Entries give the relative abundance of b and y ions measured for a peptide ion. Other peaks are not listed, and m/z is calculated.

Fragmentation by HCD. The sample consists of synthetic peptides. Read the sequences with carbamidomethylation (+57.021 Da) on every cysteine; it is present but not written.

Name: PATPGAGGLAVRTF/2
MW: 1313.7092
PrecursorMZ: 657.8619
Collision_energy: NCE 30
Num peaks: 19
166.086 7 y1
169.097 61 b2
267.134 1 y2
270.145 64 b3
423.235 5 y3
495.256 3 b6
522.303 5 y4
523.293 92 y11²⁺
573.817 34 y12²⁺
575.322 2 b13²⁺
593.341 11 y5
706.425 4 y6
763.446 7 y7
820.468 23 y8
891.505 12 y9
948.526 20 y10
1045.579 100 y11
1146.627 11 y12
1217.664 6 y13

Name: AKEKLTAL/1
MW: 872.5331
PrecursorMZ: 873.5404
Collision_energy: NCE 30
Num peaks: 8
200.139 26 b2
329.182 40 b3
457.277 57 b4
545.366 37 y5
570.361 84 b5
671.409 75 b6
674.408 16 y6
742.446 100 b7

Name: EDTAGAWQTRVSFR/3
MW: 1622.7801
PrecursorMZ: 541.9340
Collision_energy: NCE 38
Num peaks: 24
175.119 100 y1
245.077 10 b2
322.187 3 y2
332.698 1 y5²⁺
346.124 2 b3
383.222 5 y6²⁺
409.219 6 y3
447.251 8 y7²⁺
474.183 2 b5
508.288 9 y4
540.291 28 y8²⁺
558.757 14 b10²⁺
575.809 19 y9²⁺
604.320 100 y10²⁺
608.291 11 b11²⁺
639.839 36 y11²⁺
651.807 12 b12²⁺
664.389 7 y5
690.363 18 y12²⁺
725.341 9 b13²⁺
747.876 4 y13²⁺
765.437 1 y6
1079.574 2 y8
1215.575 1 b11

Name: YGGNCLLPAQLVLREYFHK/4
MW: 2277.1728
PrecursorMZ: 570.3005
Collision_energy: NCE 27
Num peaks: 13
147.113 2 y1
284.172 2 y2
431.240 1 y3
500.949 19 y12³⁺
552.187 11 b5
602.846 2 y9²⁺
665.271 17 b6
666.875 5 y10²⁺
702.393 6 y11²⁺
750.920 100 y12²⁺
778.355 2 b7
807.462 8 y13²⁺
992.531 1 y7

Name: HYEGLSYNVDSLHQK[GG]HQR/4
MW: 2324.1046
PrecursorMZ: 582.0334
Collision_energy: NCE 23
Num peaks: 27
301.130 3 b2
303.178 1 y2
344.158 5 b6²⁺
405.720 1 y5²⁺
425.690 2 b7²⁺
440.236 1 y3
454.573 6 y10³⁺
474.250 3 y6²⁺
482.712 7 b8²⁺
487.194 12 b4
492.587 11 y11³⁺
530.792 3 y7²⁺
532.246 9 b9²⁺
546.941 15 y12³⁺
574.308 21 y8²⁺
575.952 17 y13³⁺
600.278 30 b5
631.821 100 y9²⁺
681.355 56 y10²⁺
687.310 49 b6
730.023 1 y17³⁺
738.377 89 y11²⁺
810.433 2 y5
819.908 15 y12²⁺
850.373 15 b7
863.424 11 y13²⁺
964.416 21 b8

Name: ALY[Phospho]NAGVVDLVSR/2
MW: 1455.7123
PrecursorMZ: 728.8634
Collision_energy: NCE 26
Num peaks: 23
175.119 4 y1
185.128 13 b2
262.151 22 y2
361.219 12 y3
428.158 30 b3
474.303 13 y4
542.201 17 b4
589.330 31 y5
613.238 39 b5
636.803 5 y11²⁺
670.260 8 b6
688.399 68 y6
693.345 7 y12²⁺
769.328 17 b7
787.467 17 y7
844.489 100 y8
868.396 6 b8
915.526 28 y9
983.423 3 b9
1029.569 31 y10
1096.507 4 b10
1195.576 3 b11
1272.598 26 y11

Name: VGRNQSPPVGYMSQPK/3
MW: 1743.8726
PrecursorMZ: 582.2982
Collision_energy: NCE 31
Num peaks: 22
147.113 11 y1
157.097 5 b2
244.166 38 y2
321.670 13 b6²⁺
370.196 53 b7²⁺
418.722 35 b8²⁺
459.256 19 y4
468.257 10 b9²⁺
496.767 5 b10²⁺
503.755 15 y9²⁺
552.281 90 y10²⁺
555.300 9 b5
590.297 19 y5
642.332 91 b6
753.360 23 y6
810.381 100 y7
823.409 9 y15²⁺
909.450 29 y8
935.506 8 b9
992.527 11 b10
1006.503 75 y9
1103.555 16 y10